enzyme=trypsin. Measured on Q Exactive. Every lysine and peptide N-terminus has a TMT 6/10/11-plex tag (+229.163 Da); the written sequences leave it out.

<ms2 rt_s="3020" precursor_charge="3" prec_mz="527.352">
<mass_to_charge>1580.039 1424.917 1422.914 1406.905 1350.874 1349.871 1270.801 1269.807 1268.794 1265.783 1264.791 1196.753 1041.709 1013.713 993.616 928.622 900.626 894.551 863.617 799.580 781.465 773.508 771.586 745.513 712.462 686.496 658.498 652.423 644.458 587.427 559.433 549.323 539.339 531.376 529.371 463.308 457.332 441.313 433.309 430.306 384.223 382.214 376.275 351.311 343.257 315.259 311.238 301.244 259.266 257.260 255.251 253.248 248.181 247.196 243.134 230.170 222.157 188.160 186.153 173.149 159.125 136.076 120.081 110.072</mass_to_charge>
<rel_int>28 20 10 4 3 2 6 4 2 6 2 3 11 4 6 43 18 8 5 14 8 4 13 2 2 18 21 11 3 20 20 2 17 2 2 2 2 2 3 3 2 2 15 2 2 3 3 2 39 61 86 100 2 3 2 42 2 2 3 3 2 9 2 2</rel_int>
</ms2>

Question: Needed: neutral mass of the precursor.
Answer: 1579.034 Da; that is (m/z − 1.00728) times 3.

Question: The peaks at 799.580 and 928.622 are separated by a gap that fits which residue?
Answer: Peak-to-peak difference 129.042; matches glutamate (E), residue mass 129.043.

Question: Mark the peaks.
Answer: [(136.076, "imm Y"), (230.170, "intact tag"), (376.275, "y1"), (539.339, "y2"), (559.433, "a1"), (587.427, "b1"), (652.423, "y3"), (658.498, "a2"), (686.496, "b2"), (771.586, "a3"), (781.465, "y4"), (799.580, "b3"), (894.551, "y5"), (900.626, "a4"), (928.622, "b4"), (993.616, "y6"), (1013.713, "a5"), (1041.709, "b5"), (1580.039, "precursor")]

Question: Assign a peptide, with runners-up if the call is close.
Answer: KVLELYK (prob. 99%)